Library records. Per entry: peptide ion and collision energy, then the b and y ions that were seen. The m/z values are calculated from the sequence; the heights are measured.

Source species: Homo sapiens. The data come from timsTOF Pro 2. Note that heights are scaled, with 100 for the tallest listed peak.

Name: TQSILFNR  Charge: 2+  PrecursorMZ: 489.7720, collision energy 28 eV
(230.114 15.81) (b2)
(289.162 10.24) (y2)
(317.146 39.99) (b3)
(430.230 16.28) (b4)
(436.230 42.80) (y3)
(549.314 39.06) (y4)
(662.398 22.33) (y5)
(749.430 100.00) (y6)

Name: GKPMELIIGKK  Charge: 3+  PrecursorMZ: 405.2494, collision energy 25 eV
(275.208 47.27) (y2)
(445.313 76.37) (y4)
(656.344 50.93) (b6)
(671.481 100.00) (y6)
(931.565 78.17) (y8)

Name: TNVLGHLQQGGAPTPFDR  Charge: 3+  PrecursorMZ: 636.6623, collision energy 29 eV
(216.098 26.71) (b2)
(290.146 32.06) (y2)
(315.166 79.39) (b3)
(366.687 89.31) (y6++)
(368.211 36.65) (b7++)
(428.250 8.40) (b4)
(437.214 9.16) (y3)
(459.227 26.71) (y9++)
(496.270 16.80) (b9++)
(534.267 35.89) (y4)
(553.291 61.08) (b11++)
(588.810 32.81) (b12++)
(622.331 9.16) (b6)
(635.315 16.80) (y5)
(637.336 16.80) (b13++)
(712.357 20.61) (y13++)
(732.367 100.00) (y6)
(735.415 16.80) (b7)
(740.868 29.76) (y14++)
(797.410 48.10) (y15++)
(803.405 55.71) (y7)
(846.944 25.20) (y16++)
(860.426 19.85) (y8)
(917.448 35.11) (y9)
(991.532 7.64) (b9)
(1045.506 16.03) (y10)
(1105.575 7.64) (b11)
(1173.565 44.26) (y11)
(1176.612 25.20) (b12)
(1286.649 30.54) (y12)

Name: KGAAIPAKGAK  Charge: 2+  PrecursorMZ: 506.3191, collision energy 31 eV
(441.282 18.33) (b5)
(474.303 100.00) (y5)
(571.356 36.67) (y6)
(755.477 50.00) (y8)
(826.515 16.66) (y9)

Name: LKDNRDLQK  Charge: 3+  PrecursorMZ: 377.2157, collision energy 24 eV
(387.217 68.12) (y6++)
(388.255 25.27) (y3)
(444.730 25.27) (y7++)
(471.256 100.00) (b4)
(503.282 57.13) (y4)
(508.778 68.12) (y8++)
(742.384 21.97) (b6)
(888.453 50.54) (y7)

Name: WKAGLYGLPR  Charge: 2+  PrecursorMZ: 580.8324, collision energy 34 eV
(315.182 95.85) (b2)
(442.277 77.78) (y4)
(443.240 54.15) (b4)
(605.341 59.72) (y5)
(718.425 100.00) (y6)
(775.446 41.67) (y7)
(846.483 83.35) (y8)
(974.578 15.28) (y9)

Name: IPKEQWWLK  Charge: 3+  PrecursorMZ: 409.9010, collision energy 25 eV
(260.197 60.40) (y2)
(446.276 45.83) (y3)
(557.806 87.50) (y8++)
(632.355 56.25) (y4)
(760.414 20.84) (y5)
(889.457 52.10) (y6)
(1017.552 100.00) (y7)